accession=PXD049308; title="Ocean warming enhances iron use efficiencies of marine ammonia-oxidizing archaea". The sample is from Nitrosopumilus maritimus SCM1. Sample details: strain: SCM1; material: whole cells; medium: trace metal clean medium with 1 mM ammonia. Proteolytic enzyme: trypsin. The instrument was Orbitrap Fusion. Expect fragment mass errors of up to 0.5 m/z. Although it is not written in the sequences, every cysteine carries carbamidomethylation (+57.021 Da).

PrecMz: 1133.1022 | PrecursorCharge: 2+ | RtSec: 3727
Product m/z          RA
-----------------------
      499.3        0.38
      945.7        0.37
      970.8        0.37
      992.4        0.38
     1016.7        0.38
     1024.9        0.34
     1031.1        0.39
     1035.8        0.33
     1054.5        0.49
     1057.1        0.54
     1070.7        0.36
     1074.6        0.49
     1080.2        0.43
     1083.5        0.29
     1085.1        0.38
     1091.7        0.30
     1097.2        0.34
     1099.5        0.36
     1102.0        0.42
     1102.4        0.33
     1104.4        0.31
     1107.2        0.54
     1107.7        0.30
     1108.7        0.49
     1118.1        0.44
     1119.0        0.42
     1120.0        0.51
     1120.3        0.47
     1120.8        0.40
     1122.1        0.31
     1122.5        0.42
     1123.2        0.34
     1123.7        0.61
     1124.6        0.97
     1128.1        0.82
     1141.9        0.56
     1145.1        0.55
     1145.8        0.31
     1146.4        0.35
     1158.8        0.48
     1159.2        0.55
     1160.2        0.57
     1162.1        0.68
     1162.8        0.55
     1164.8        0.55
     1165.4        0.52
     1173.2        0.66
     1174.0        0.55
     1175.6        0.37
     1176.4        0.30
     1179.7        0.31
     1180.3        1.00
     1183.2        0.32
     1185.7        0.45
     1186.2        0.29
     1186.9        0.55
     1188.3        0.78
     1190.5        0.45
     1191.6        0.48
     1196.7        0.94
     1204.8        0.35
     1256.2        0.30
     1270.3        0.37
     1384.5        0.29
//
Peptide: DMDVALIDLGDPWIVIPQVR, 60%
Labelled peaks: {"499.3": "y4", "1107.7": "y9"}